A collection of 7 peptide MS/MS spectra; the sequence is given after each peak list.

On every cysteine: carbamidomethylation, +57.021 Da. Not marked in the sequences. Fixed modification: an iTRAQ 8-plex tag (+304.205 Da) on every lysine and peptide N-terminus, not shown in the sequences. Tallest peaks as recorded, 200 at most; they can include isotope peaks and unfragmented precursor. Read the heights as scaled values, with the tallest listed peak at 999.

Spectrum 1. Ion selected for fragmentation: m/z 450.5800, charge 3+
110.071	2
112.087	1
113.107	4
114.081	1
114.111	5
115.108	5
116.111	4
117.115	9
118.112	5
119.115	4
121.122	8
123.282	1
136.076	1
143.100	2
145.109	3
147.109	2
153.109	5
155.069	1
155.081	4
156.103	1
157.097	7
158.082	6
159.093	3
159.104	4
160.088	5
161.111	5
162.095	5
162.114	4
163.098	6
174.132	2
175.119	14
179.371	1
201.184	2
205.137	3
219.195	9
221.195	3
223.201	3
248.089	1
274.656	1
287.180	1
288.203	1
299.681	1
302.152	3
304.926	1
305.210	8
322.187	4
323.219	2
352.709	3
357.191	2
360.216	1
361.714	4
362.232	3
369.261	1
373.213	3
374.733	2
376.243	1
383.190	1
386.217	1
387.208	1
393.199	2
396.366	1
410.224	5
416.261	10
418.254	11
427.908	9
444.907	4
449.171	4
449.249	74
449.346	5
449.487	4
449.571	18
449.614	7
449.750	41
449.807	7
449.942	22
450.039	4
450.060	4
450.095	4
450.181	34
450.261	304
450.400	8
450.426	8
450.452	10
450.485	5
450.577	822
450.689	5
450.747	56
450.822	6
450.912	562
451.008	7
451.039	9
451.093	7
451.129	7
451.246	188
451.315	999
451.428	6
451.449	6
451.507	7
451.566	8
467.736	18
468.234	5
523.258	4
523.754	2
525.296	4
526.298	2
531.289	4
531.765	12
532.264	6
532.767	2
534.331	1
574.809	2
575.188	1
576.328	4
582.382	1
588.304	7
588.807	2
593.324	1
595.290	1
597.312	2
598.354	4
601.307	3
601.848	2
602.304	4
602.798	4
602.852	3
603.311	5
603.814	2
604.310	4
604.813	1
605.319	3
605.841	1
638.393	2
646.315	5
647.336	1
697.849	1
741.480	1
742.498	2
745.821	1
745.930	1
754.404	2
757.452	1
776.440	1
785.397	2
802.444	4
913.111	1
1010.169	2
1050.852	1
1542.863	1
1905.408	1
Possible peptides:
#1 GWRDDQIR (confidence 99%)
Modified residues: only the fixed ones; Chemical formula: C51[13C]7H92N19[15N]O17; Matched intensity: 27%; Organism: Phaeodactylum tricornutum; Order taken from the database: W2-R3
Identified fragments: 112.087 (Imm-R-NH3), 113.107 (tag reporter), 114.111 (tag reporter), 115.108 (tag reporter), 116.111 (tag reporter), 117.115 (tag reporter), 118.112 (tag reporter), 119.115 (tag reporter), 121.122 (tag reporter), 159.093 (Imm-W), 175.119 (y1), 288.203 (y2), 305.210 (tag ion), 352.709 (b3++), 362.232 (b1), 393.199 (y6-NH3++), 410.224 (b4++), 416.261 (y3), 444.907 (precursor-NH3+++), 450.577 (precursor+++), 467.736 (b5++), 468.234 (b5++ iso1), 523.258 (b6-NH3++), 531.289 (y4), 531.765 (b6++), 532.264 (b6++ iso1), 532.767 (b6++ iso2), 588.304 (b7++), 588.807 (b7++ iso1), 646.315 (y5), 785.397 (y6-NH3)

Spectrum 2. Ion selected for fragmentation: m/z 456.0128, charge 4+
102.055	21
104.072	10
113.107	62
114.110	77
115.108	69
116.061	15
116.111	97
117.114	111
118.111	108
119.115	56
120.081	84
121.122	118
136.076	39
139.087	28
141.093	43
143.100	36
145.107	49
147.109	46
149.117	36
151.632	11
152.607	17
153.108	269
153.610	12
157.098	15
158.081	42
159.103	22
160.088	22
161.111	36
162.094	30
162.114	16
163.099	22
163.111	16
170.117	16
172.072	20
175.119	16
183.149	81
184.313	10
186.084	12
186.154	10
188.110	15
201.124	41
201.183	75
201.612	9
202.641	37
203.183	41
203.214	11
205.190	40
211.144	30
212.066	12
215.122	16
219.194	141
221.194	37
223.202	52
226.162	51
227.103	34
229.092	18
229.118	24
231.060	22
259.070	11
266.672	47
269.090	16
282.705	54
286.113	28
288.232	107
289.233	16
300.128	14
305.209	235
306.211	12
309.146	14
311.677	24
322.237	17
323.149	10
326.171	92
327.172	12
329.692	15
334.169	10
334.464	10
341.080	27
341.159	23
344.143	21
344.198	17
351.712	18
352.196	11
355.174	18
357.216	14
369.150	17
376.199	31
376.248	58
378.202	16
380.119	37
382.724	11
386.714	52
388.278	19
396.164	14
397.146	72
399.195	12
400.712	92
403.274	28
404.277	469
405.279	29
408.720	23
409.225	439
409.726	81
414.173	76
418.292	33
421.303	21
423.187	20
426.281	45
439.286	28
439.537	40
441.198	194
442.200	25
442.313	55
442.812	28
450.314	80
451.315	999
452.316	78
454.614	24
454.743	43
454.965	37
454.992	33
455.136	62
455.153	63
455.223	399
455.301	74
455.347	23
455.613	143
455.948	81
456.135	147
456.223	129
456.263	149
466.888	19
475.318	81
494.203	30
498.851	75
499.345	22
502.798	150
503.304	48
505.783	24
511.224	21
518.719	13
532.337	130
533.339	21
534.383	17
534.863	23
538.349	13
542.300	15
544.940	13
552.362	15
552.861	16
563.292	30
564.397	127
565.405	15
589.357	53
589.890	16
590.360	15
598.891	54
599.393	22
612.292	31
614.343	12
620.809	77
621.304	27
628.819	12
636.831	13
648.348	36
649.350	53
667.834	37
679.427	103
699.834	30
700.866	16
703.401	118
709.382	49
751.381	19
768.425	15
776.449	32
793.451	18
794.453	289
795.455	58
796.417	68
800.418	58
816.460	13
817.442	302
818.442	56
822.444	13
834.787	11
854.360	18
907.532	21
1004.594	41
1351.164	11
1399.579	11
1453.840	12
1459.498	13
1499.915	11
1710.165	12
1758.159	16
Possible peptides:
#1 VQGNNPLDDLK (confidence 99%)
Modified residues: only the fixed ones; Chemical formula: C65[13C]14H133N21[15N]2O25; Matched intensity: 46%; Organism: Phaeodactylum tricornutum; Order taken from the database: none
Identified fragments: 113.107 (tag reporter), 114.110 (tag reporter), 115.108 (tag reporter), 116.111 (tag reporter), 117.114 (tag reporter), 118.111 (tag reporter), 119.115 (tag reporter), 121.122 (tag reporter), 172.072 (int(GN)), 183.149 (int(PL-CO)), 201.124 (int(LD-CO)), 211.144 (int(PL)), 226.162 (y1++), 229.092 (int(NN)), 229.118 (int(LD)), 231.060 (int(DD)), 282.705 (y2++), 286.113 (int(GNN)), 300.128 (int(QGN)), 305.209 (tag ion), 306.211 (tag ion iso1), 326.171 (int(PLD)), 327.172 (int(PLD) iso1), 344.143 (int(LDD)), 404.277 (b1), 405.279 (b1 iso1), 414.173 (int(QGNN)), 441.198 (int(PLDD)), 442.200 (int(PLDD) iso1), 451.315 (y1), 452.316 (y1 iso1), 502.798 (y6++), 503.304 (y6++ iso1), 532.337 (b2), 533.339 (b2 iso1), 564.397 (y2), 565.405 (y2 iso1), 589.357 (b3), 590.360 (b3 iso1), 636.831 (y9-NH3++), 679.427 (y3), 700.866 (y10-NH3++), 703.401 (b4), 709.382 (y10++), 776.449 (y4-H2O), 794.453 (y4), 795.455 (y4 iso1), 800.418 (b5-NH3), 817.442 (b5), 818.442 (b5 iso1), 907.532 (y5), 1004.594 (y6)

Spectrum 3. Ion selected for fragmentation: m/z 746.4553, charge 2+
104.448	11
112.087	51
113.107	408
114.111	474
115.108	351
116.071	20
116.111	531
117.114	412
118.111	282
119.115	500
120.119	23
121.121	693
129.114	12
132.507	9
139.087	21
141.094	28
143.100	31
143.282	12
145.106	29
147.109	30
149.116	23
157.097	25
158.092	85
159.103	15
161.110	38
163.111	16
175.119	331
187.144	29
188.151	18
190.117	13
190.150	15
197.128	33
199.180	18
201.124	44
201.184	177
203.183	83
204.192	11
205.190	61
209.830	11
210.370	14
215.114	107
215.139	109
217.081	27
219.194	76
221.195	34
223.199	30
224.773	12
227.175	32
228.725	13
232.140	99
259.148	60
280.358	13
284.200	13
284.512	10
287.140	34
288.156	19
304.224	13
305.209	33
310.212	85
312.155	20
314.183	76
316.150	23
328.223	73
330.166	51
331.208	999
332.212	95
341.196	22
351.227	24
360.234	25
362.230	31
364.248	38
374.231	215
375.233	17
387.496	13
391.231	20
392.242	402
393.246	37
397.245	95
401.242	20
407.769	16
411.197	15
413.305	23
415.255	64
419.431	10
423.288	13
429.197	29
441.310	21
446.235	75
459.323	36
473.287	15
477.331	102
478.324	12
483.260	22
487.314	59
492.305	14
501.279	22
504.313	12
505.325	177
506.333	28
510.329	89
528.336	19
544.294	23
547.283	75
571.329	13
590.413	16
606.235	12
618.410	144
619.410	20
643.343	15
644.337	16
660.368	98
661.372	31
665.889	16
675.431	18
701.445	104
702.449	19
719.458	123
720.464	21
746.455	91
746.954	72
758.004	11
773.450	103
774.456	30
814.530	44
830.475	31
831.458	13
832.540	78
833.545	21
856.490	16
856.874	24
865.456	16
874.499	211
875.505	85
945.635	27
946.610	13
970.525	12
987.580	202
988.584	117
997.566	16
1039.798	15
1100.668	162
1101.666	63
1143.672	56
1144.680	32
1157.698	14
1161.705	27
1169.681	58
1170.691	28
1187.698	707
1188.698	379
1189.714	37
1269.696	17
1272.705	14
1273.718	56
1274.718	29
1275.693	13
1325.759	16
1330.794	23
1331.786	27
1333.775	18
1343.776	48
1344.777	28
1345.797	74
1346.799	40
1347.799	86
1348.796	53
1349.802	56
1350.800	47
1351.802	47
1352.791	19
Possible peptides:
#1 SILTLITDVGR (confidence 99%)
Modified residues: only the fixed ones; Chemical formula: C59[13C]7H118N17[15N]O20; Matched intensity: 68%; Organism: Phaeodactylum tricornutum; Order taken from the database: none
Identified fragments: 112.087 (Imm-R-NH3), 113.107 (tag reporter), 114.111 (tag reporter), 115.108 (tag reporter), 116.111 (tag reporter), 117.114 (tag reporter), 118.111 (tag reporter), 119.115 (tag reporter), 120.119 (tag reporter), 121.121 (tag reporter), 129.114 (Imm-R), 157.097 (int(VG)), 158.092 (y1-NH3), 175.119 (y1), 187.144 (int(LT-CO)), 197.128 (int(LT-H2O)), 199.180 (int(IL-CO)), 215.114 (y2-NH3), 215.139 (int(LT)), 217.081 (int(TD)), 227.175 (int(IL)), 232.140 (y2), 310.212 (int(ILT-H2O)), 312.155 (int(ITD-H2O)), 314.183 (y3-NH3), 316.150 (int(TDV)), 328.223 (int(ILT)), 330.166 (int(ITD)), 331.208 (y3), 332.212 (y3 iso1), 364.248 (a1), 392.242 (b1), 393.246 (b1 iso1), 441.310 (int(ILTL)), 446.235 (y4), 477.331 (a2), 487.314 (b2-H2O), 505.325 (b2), 506.333 (b2 iso1), 547.283 (y5), 590.413 (a3), 618.410 (b3), 619.410 (b3 iso1), 643.343 (y6-NH3), 660.368 (y6), 661.372 (y6 iso1), 701.445 (b4-H2O), 702.449 (b4-H2O iso1), 719.458 (b4), 720.464 (b4 iso1), 746.455 (precursor++), 746.954 (precursor++ iso1), 773.450 (y7), 774.456 (y7 iso1), 814.530 (b5-H2O), 832.540 (b5), 833.545 (b5 iso1), 856.490 (y8-H2O), 874.499 (y8), 875.505 (y8 iso1), 945.635 (b6), 987.580 (y9), 988.584 (y9 iso1), 1100.668 (y10), 1101.666 (y10 iso1), 1161.705 (b8)

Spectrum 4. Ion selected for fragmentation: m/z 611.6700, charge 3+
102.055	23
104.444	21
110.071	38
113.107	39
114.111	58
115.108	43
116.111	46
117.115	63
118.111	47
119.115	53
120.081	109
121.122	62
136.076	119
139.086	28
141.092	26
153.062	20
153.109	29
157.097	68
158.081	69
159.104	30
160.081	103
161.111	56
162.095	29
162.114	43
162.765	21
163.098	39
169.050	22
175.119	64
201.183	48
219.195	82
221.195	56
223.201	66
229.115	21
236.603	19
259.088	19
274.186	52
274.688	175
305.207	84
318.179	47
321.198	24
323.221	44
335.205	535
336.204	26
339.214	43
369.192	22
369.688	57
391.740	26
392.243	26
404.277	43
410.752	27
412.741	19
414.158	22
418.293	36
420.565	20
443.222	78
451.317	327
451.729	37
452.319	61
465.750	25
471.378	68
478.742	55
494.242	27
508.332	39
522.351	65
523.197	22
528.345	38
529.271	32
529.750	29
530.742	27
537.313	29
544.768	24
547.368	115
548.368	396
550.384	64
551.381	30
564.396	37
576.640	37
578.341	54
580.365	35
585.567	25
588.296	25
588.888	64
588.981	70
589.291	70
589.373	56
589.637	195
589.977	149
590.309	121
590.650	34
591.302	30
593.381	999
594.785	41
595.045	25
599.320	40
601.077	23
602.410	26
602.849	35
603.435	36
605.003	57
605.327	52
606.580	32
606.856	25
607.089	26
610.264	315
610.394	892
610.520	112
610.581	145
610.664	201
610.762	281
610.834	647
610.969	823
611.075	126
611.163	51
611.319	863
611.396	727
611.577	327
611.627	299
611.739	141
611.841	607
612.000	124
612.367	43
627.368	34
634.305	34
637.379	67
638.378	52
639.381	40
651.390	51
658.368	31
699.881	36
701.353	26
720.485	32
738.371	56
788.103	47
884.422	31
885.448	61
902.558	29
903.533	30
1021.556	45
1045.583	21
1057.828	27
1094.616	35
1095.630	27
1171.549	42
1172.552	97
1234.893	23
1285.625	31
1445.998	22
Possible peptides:
#1 SM(+15.99)QAFATDLPK (confidence 98%)
Modified residues: oxidation on M2; Chemical formula: C67[13C]14H133N19[15N]2O24S; Matched intensity: 11%; Organism: Phaeodactylum tricornutum; Order taken from the database: S1-A4, A6-D8
Identified fragments: 113.107 (tag reporter), 114.111 (tag reporter), 115.108 (tag reporter), 116.111 (tag reporter), 117.115 (tag reporter), 118.111 (tag reporter), 119.115 (tag reporter), 121.122 (tag reporter), 274.688 (y2++), 451.317 (y1), 452.319 (y1 iso1), 548.368 (y2), 738.371 (b4), 885.448 (b5), 1172.552 (b8), 1285.625 (b9)

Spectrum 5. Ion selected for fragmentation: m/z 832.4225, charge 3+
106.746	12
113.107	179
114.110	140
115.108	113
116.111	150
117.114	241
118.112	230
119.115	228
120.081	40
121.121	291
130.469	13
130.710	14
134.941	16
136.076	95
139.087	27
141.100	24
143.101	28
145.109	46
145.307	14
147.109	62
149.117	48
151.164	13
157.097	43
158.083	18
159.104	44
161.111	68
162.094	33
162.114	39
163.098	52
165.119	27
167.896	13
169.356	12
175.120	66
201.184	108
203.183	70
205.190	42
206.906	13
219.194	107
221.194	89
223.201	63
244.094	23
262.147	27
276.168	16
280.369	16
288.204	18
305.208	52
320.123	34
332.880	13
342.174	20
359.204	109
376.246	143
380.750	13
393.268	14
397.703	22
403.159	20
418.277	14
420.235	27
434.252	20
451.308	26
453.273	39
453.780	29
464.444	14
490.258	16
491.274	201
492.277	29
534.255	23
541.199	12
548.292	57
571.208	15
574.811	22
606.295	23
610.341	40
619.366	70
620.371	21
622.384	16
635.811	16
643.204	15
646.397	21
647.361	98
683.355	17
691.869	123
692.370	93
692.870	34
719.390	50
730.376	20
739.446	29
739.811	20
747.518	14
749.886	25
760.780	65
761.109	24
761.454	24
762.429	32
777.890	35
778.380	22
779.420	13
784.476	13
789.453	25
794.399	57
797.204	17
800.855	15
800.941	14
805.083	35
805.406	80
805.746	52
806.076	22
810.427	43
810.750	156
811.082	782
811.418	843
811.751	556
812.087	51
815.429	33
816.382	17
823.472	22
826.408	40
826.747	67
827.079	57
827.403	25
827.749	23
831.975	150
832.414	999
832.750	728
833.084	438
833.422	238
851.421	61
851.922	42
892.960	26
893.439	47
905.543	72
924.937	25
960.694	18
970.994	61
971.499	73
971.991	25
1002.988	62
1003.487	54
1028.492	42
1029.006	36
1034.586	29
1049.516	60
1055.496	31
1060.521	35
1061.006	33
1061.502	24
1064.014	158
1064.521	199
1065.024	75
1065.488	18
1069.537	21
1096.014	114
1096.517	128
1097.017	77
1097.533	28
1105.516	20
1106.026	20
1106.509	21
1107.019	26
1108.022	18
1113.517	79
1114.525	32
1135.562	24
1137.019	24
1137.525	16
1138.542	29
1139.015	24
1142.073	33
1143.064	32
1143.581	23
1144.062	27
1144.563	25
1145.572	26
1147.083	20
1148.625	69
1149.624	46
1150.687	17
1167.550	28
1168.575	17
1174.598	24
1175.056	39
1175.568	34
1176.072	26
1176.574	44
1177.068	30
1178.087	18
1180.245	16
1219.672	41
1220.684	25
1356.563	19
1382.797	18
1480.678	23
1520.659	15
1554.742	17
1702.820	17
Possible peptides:
#1 ADGVM(+15.99)FGDYANEGGKPSR (confidence 99%)
Modified residues: oxidation on M5; Chemical formula: C93[13C]14H167N29[15N]2O35S; Matched intensity: 65%; Order taken from the database: G7-D8, G13-K15
Identified fragments: 113.107 (tag reporter), 114.110 (tag reporter), 115.108 (tag reporter), 116.111 (tag reporter), 117.114 (tag reporter), 118.112 (tag reporter), 119.115 (tag reporter), 121.121 (tag reporter), 136.076 (Imm-Y), 175.120 (y1), 244.094 (int(EGG)), 262.147 (y2), 320.123 (int(FGD)), 342.174 (y3-NH3), 359.204 (y3), 376.246 (b1), 453.273 (y6++), 491.274 (b2), 492.277 (b2 iso1), 548.292 (b3), 574.811 (y8++), 610.341 (y9++), 619.366 (a4), 620.371 (a4 iso1), 647.361 (b4), 683.355 (y10-NH3++), 691.869 (y10++), 692.370 (y10++ iso1), 692.870 (y10++ iso2), 777.890 (y12++), 794.399 (b5), 811.082 (precursor-CH4SO+++), 811.418 (precursor-CH4SO+++ iso1), 811.751 (precursor-CH4SO+++ iso2), 812.087 (precursor-CH4SO+++ iso3), 826.408 (precursor-H2O+++), 826.747 (precursor-NH3+++), 827.079 (precursor-NH3+++ iso1), 832.414 (precursor+++), 832.750 (precursor+++ iso1), 833.084 (precursor+++ iso2), 833.422 (precursor+++ iso3), 851.421 (y13++), 851.922 (y13++ iso1), 905.543 (y6), 924.937 (y14++), 970.994 (y16-CH4SO++), 971.499 (y16-CH4SO++ iso1), 1002.988 (y16++), 1003.487 (y16++ iso1), 1034.586 (y7), 1049.516 (b8-CH4SO), 1060.521 (y17++), 1113.517 (b8), 1114.525 (b8 iso1), 1148.625 (y8), 1149.624 (y8 iso1), 1219.672 (y9), 1220.684 (y9 iso1)

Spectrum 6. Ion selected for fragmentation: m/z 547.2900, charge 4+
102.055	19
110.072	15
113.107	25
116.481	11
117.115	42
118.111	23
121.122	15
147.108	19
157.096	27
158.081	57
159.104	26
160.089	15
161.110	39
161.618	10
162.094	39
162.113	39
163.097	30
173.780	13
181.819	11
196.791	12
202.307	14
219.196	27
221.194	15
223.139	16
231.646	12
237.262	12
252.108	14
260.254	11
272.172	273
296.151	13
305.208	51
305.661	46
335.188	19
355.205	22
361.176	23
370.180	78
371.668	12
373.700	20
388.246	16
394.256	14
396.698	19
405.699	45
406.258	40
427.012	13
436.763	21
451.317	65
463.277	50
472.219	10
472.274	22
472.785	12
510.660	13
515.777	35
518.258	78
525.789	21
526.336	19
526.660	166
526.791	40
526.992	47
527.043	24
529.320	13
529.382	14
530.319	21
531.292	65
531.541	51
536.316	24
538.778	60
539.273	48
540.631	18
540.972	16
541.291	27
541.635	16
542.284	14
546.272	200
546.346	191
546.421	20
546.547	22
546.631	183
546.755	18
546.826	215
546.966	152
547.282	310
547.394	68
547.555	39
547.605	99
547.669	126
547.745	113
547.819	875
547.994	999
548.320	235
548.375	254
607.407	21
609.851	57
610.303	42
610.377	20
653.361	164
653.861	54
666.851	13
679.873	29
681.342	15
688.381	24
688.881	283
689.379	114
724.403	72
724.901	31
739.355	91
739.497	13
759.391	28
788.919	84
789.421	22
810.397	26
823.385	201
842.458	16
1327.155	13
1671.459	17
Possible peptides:
#1 TGM(+15.99)EAASFQAHQGVK (confidence 99%)
Modified residues: oxidation on M3; Chemical formula: C80[13C]14H152N26[15N]2O29S; Matched intensity: 19%; Organism: Phaeodactylum tricornutum; Order taken from the database: Q9-A10, H11-Q12, G13-V14
Identified fragments: 102.055 (Imm-E), 110.072 (Imm-H), 113.107 (tag reporter), 117.115 (tag reporter), 118.111 (tag reporter), 121.122 (tag reporter), 406.258 (b1), 436.763 (y5++), 451.317 (y1), 463.277 (b2), 531.292 (precursor-CH4SO++++), 531.541 (precursor-CH4SO++++ iso1), 536.316 (y7++), 607.407 (y3), 609.851 (y8++), 653.361 (y9++), 653.861 (y9++ iso1), 679.873 (y10-H2O++), 688.881 (y10++), 689.379 (y10++ iso1), 724.403 (y11++), 724.901 (y11++ iso1), 739.355 (b4), 788.919 (y12++), 789.421 (y12++ iso1), 810.397 (b5)

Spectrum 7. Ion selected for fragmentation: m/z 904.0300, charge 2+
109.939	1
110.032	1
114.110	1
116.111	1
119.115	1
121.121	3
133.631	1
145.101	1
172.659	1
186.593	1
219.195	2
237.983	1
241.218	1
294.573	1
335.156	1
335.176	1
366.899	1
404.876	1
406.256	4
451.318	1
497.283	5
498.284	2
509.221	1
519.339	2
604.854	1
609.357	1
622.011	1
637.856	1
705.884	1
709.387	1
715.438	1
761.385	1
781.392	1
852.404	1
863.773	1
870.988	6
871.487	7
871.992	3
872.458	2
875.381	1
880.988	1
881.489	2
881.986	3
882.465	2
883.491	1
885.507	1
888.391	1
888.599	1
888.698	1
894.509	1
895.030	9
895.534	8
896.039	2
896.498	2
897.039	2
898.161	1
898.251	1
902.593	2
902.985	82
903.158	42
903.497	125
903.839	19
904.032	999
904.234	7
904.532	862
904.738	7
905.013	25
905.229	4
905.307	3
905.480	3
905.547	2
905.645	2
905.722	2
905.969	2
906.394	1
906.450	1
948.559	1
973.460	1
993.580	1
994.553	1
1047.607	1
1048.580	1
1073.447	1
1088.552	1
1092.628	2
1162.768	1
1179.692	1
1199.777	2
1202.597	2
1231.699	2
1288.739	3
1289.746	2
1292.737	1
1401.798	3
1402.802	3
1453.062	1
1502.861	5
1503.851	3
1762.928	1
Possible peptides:
#1 TLGGSTTAVSLLNLR (confidence 90%)
Modified residues: only the fixed ones; Chemical formula: C71[13C]7H139N22[15N]O25; Matched intensity: 82%; Organism: Phaeodactylum tricornutum; Order taken from the database: G4-V9, S10-L11, L12-R15
Identified fragments: 114.110 (tag reporter), 116.111 (tag reporter), 119.115 (tag reporter), 121.121 (tag reporter), 406.256 (b1), 519.339 (b2), 715.438 (y6), 895.030 (precursor-H2O++), 895.534 (precursor-H2O++ iso1), 896.039 (precursor-H2O++ iso2), 904.032 (precursor++), 904.532 (precursor++ iso1), 1092.628 (b9), 1231.699 (y12), 1288.739 (y13), 1289.746 (y13 iso1), 1292.737 (b11), 1401.798 (y14), 1402.802 (y14 iso1), 1502.861 (b13-NH3)

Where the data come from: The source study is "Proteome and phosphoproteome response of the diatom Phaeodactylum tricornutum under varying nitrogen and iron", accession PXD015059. Biological source: Phaeodactylum tricornutum. Protease: trypsin. The spectra were recorded on LTQ Orbitrap Velos.